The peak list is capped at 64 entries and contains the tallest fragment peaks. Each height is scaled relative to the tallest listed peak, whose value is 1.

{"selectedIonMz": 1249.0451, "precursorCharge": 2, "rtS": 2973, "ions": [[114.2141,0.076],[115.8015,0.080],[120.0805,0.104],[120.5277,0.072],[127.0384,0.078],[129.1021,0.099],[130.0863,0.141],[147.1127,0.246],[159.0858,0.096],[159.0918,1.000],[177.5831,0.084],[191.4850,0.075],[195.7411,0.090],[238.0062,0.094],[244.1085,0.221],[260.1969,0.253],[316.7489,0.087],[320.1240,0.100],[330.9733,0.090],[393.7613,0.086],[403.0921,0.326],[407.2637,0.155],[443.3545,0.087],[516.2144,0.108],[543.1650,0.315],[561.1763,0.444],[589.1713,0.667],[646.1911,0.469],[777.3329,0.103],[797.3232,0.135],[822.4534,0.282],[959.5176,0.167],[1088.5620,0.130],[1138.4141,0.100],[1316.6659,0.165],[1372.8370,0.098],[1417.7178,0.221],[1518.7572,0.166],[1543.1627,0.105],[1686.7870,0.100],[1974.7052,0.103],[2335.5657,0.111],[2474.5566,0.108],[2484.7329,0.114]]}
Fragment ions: 147.1127 (y1 +K) | 260.1969 (y2 +L) | 407.2637 (y3 +F) | 822.4534 (y7) | 959.5176 (y8 +H) | 1088.5620 (y9 +E) | 1316.6659 (y11 +LD) | 1417.7178 (y12 +T) | 1518.7572 (y13 +T) | 403.0921 (b4) | 589.1713 (b5 +W) | 646.1911 (b6 +G) | 129.1021 (y1-H2O) | 130.0863 (y1-NH3) | 561.1763 (a5) | 244.1085 (internal GW) | 320.1240 (internal GFD) | 120.0805 (F immonium) | 159.0918 (W immonium)
Hits:
1) C(+39.99)SDGWGFDATTLDEHGNMLFLK | 0.70
2) something unlisted | 0.30
Neutral mass: 2496.076 Da

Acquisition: The protein sample was treated with trypsin for digestion. Instrument = Q Exactive.